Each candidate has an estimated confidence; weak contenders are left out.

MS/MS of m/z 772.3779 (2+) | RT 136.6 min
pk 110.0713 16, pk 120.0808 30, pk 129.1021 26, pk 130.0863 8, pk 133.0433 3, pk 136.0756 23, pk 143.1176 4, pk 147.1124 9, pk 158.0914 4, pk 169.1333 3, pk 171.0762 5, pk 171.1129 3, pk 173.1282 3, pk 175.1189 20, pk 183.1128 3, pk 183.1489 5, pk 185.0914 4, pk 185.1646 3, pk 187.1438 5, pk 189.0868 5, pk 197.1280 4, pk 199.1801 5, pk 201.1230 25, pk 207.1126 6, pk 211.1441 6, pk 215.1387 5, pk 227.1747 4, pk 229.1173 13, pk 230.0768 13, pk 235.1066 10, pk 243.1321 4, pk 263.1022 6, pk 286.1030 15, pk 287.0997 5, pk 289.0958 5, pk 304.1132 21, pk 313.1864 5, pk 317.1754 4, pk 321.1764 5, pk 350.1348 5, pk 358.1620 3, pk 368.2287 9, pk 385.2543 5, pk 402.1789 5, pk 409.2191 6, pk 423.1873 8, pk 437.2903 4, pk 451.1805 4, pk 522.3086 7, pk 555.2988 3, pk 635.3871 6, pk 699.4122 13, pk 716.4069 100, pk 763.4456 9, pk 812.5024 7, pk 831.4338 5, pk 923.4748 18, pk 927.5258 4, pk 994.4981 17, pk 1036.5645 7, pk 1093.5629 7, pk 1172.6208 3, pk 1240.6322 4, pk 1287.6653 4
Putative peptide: TSDFVYDPSFPLR, high
Modifications: none
Molecular formula: C72H102N16O22
Error: +3.7 ppm
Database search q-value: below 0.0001
Source protein: Putative cytosolic purine 5-nucleotidase (A0A3Q0KP95)
Residues: 77-89
Explained peaks: y1 at 175.1189 | y3 at 385.2543 | y6 at 716.4069 | y7 at 831.4338 | y8 at 994.4981 | y9 at 1093.5629 | y10 at 1240.6322 | b2 at 189.0868 | b3 at 304.1132 | b4 at 451.1805 | y1-NH3 at 158.0914 | y3-NH3 at 368.2287 | b2-H2O at 171.0762 | b3-H2O at 286.1030 | a4 at 423.1873 | int. PL-CO at 183.1489 | int. PS at 185.0914 | int. SF-CO at 207.1126 | int. PL at 211.1441 | int. SF at 235.1066 | int. DF at 263.1022 | int. SDF at 350.1348 | F immonium at 120.0808 | Y immonium at 136.0756

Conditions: This sample is of Schistosoma mansoni origin. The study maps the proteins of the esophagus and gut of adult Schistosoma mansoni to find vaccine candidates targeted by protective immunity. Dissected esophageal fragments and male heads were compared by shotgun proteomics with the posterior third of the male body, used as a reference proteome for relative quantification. Experimental condition: material: male posterior third (back end); time: adult, 45 days after mouse infection; sex: male. Cleaved with trypsin.